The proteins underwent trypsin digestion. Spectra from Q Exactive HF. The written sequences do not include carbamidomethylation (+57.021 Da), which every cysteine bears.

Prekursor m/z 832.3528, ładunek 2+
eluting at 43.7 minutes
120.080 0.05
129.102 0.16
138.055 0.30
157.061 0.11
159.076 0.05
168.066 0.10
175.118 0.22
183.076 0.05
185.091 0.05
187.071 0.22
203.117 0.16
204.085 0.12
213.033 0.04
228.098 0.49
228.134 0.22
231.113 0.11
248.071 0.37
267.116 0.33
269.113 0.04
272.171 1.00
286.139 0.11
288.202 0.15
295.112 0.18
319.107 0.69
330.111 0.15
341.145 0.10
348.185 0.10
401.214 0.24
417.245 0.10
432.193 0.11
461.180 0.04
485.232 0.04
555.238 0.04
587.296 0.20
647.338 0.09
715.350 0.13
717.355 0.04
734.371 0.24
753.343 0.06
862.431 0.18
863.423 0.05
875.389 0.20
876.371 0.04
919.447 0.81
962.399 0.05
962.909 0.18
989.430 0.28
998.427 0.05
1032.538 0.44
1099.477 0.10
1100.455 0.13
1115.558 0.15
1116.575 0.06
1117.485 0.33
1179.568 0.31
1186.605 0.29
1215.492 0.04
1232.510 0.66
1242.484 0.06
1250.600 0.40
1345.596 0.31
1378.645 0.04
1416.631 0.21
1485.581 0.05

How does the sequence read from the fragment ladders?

Taking the precursor at m/z 832.3528 with its charge of 2+, we get a neutral mass of 1662.691 Da.

We read the y series from the C-terminus, starting from water plus a proton (19.018):
y1 175.118: +156.100 = R
y2 272.171: +97.053 = P
y3 401.214: +129.043 = E
y4 587.296: +186.082 = W
y5 715.350: +128.054 = Q
y6 875.389: +160.039 = C(+57.02)
y7 989.430: +114.041 = N
y8 1117.485: +128.055 = Q
y9 1232.510: +115.025 = D
y10 1345.596: +113.086 = L/I
y11 1416.631: +71.035 = A
From the final y ion to the full peptide (MH+): 247.07 = possibly C(+57.02) + S

b series, reading in from the N-terminus, initial value a proton (1.007):
b2 248.071: +247.064 = possibly C(+57.02) + S
b3 319.107: +71.036 = A
b4 432.193: +113.086 = L/I

What the steps support is [247.064 Da]ALDQNCQWEPR; they leave the rest open. Leu and Ile weigh the same, so both are written L.

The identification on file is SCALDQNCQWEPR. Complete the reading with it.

247.064 Da is SC[Carbamidomethyl], whose residues add up to 247.063.
Peptide mass: 1662.688 Da (calculated).

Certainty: 0.99
Marked peaks:
175.118: y1+
272.171: y2+
401.214: y3+
587.296: y4+
715.350: y5+
875.389: y6+
989.430: y7+
1117.485: y8+
1232.510: y9+
1345.596: y10+
1416.631: y11+
248.071: b2+
319.107: b3+
432.193: b4+
1099.477: y8-H2O+
1100.455: y8-NH3+
1215.492: y9-NH3+